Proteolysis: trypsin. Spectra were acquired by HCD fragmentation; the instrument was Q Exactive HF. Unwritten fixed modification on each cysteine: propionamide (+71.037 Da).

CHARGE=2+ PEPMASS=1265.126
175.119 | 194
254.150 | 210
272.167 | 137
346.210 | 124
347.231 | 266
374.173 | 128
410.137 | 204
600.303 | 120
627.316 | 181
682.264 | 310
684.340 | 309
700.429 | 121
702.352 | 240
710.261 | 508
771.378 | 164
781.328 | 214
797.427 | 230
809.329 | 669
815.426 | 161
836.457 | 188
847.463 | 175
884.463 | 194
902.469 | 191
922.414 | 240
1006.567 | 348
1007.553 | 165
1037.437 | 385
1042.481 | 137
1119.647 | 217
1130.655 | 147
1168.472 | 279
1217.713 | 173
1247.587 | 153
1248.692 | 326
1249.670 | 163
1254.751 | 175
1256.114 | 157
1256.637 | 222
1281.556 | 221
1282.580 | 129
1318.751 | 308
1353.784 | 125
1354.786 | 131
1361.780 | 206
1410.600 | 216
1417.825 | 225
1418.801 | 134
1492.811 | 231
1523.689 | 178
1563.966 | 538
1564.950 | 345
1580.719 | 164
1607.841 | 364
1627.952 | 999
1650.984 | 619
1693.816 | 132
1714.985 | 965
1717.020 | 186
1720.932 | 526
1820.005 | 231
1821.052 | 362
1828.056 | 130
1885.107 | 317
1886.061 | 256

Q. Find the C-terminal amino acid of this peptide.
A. Lysine [K].

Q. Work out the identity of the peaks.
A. 809.329 b6+, 1720.932 y15+, 710.261 b5+, 1037.437 b8+, 1607.841 y14+, 1006.567 y9+, 1248.692 y11+, 682.264 a5+, 1168.472 b9+, 347.231 y3+, 922.414 b7+, 1492.811 y13+, 1820.005 y16+, 1281.556 b10+, 1119.647 y10+, 1410.600 b11+, 1361.780 y12+, 410.137 b3+, 836.457 y7+, 1523.689 b12+, 1580.719 b13+, 1256.114 parent-H2O++, 1042.481 b17++, 1693.816 b14+, 374.173 int MIE

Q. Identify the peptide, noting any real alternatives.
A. MYDYHVLDMIELGIENFVSLK
Estimated probability: 99%

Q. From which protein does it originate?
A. Ribosome production factor 2 homolog (RPF2, Q9H7B2), residues 108 to 128.

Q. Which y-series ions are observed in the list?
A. y3, y7, y9, y10, y11, y12, y13, y14, y15 and y16.

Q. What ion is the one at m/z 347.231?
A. m/z 347.231 corresponds to y3+, i.e. the last 3 residues (SLK), charge 1+.